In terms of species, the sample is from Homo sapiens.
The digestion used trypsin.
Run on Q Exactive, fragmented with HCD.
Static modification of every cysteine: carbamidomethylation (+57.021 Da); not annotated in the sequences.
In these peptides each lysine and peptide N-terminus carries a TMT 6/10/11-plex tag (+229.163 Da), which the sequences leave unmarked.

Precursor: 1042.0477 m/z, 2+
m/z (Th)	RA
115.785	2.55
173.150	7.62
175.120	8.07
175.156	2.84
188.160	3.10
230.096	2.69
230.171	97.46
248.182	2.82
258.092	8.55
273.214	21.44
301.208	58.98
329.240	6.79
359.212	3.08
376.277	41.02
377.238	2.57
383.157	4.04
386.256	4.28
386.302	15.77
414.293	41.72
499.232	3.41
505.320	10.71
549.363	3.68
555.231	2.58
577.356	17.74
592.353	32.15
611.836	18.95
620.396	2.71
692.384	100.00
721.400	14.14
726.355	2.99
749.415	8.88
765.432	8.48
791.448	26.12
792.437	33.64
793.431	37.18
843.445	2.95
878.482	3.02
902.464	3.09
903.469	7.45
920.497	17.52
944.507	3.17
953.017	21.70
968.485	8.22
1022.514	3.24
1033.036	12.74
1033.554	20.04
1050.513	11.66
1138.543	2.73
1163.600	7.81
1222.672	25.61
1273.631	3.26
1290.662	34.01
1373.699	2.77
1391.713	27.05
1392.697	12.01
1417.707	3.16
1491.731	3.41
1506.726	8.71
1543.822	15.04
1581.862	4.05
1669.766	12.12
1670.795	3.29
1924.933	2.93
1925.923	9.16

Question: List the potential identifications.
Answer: AIYDTPCIQAESEK
Assignment confidence: almost certain, 99%

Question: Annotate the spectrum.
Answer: 376.28 [y1+ +K], 505.32 [y2+ +E], 592.35 [y3+ +S], 721.40 [y4+ +E], 792.44 [y5+ +A], 920.50 [y6+ +Q], 1290.66 [y9+ +PCI], 1391.71 [y10+ +T], 1506.73 [y11+ +D], 301.21 [b1+ +A], 414.29 [b2+ +I], 577.36 [b3+ +Y], 692.38 [b4+ +D], 793.43 [b5+ +T], 1050.51 [b7+ +PC], 1163.60 [b8+ +I], 1491.73 [b11+ +QAE], 903.47 [y6-NH3+], 1373.70 [y10-H2O+], 273.21 [a1+], 386.30 [a2+], 549.36 [a3+], 765.43 [a5+], 1033.04 [precursor-H2O++], 230.10 [int PC-CO], 258.09 [int PC], 499.23 [int PCIQ], 230.17 [tag ion]

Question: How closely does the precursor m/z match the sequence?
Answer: +4.8 ppm, based on a calculated m/z of 1042.0427.

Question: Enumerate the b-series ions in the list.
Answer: b1, b2, b3, b4, b5, b7, b8 and b11.